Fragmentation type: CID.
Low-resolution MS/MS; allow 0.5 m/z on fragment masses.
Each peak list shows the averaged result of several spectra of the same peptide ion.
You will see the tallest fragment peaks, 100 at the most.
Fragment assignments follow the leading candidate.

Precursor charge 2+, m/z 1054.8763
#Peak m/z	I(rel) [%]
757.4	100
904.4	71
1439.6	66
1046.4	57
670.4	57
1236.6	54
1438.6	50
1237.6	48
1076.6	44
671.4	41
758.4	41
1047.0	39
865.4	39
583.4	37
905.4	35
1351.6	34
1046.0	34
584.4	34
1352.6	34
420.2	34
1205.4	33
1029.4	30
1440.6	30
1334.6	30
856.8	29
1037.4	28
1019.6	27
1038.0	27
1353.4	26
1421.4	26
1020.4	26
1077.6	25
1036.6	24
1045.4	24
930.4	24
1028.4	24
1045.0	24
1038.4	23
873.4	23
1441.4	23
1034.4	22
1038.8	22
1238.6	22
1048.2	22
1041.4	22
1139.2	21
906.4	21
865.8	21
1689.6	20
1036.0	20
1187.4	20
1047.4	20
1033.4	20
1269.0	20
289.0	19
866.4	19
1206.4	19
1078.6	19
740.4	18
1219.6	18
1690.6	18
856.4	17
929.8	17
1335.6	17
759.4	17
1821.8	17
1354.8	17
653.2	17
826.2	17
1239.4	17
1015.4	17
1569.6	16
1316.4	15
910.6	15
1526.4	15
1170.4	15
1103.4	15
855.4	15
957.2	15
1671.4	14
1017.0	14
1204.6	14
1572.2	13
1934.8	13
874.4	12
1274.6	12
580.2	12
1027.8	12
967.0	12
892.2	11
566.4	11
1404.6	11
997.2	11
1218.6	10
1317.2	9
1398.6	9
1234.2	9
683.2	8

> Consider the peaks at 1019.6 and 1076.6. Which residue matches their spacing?
The observed gap, 57.0, agrees with the residue mass of glycine (G), 57.0.

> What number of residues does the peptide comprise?
Residue count: 17.

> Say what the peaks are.
y6 757.4, y7 904.4, b12 1439.6, y5 670.4, y10 1236.6, y12 1438.6, y10 isotope 1237.6, y9 1076.6, y14++ 865.4, y4 583.4, y7 isotope 905.4, y11 1351.6, precursor-H2O++ 1046.0, y3 420.2, b10 1205.4, b12 isotope 1440.6, y11-NH3 or b11-H2O 1334.6, y8 1019.6, y9 isotope 1077.6, b7 873.4, b14 1689.6, b10-H2O 1187.4, b8 1033.4, b10 isotope 1206.4, y6-NH3 or b6-H2O 740.4, y10-NH3 1219.6, b14 isotope 1690.6, b7-NH3 or y14-H2O++ 856.4, b8-H2O 1015.4, y13 1569.6, b7-H2O 855.4, b16 1934.8, b7 isotope 874.4, y10-H2O 1218.6

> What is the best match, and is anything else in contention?
SYEC(cam)MSDC(cam)GDFSSYMNR
Certainty: 0.99
Alternatives: nothing close